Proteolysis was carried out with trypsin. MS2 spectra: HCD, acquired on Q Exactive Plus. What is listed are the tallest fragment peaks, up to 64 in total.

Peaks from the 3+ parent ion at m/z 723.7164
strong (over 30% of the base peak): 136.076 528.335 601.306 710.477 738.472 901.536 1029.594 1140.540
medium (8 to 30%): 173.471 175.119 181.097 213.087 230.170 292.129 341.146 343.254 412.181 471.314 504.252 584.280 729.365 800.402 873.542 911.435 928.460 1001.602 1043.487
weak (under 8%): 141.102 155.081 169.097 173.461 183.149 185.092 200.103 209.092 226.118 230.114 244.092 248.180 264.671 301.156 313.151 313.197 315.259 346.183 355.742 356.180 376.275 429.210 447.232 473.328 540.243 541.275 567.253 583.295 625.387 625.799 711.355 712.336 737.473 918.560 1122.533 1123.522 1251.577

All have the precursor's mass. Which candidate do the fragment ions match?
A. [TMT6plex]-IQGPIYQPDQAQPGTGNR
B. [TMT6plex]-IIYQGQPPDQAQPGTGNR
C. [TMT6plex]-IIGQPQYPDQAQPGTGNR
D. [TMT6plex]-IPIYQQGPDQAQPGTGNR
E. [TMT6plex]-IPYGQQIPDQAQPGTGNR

The answer is A. Count the b and y ions that match: 18 for A, 13 for B, 14 for C, 13 for D and 13 for E.

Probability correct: 99%
Annotated peaks:
- 175.12: y1
- 346.18: y3
- 447.23: y4
- 504.25: y5
- 601.31: y6
- 301.16: y6(2+)
- 729.37: y7
- 800.40: y8
- 928.46: y9
- 1043.49: y10
- 1140.54: y11
- 343.25: b1
- 471.31: b2
- 528.34: b3
- 625.39: b4
- 738.47: b5
- 901.54: b6
- 1029.59: b7
- 583.30: y6-H2O
- 584.28: y6-NH3
- 711.36: y7-H2O
- 712.34: y7-NH3
- 356.18: y7-H2O(2+)
- 911.44: y9-NH3
- 1122.53: y11-H2O
- 1123.52: y11-NH3
- 1251.58: y12-NH3
- 625.80: y12-H2O(2+)
- 315.26: a1
- 710.48: a5
- 873.54: a6
- 1001.60: a7
- 155.08: internal GP
- 185.09: internal PD-CO
- 200.10: internal QA
- 213.09: internal PD
- 226.12: internal QP
- 244.09: internal DQ
- 292.13: internal YQ
- 313.15: internal PGTG
- 341.15: internal QPD
- 412.18: internal PDQA
- 540.24: internal PDQAQ
- 136.08: immonium Y
- 230.17: intact tag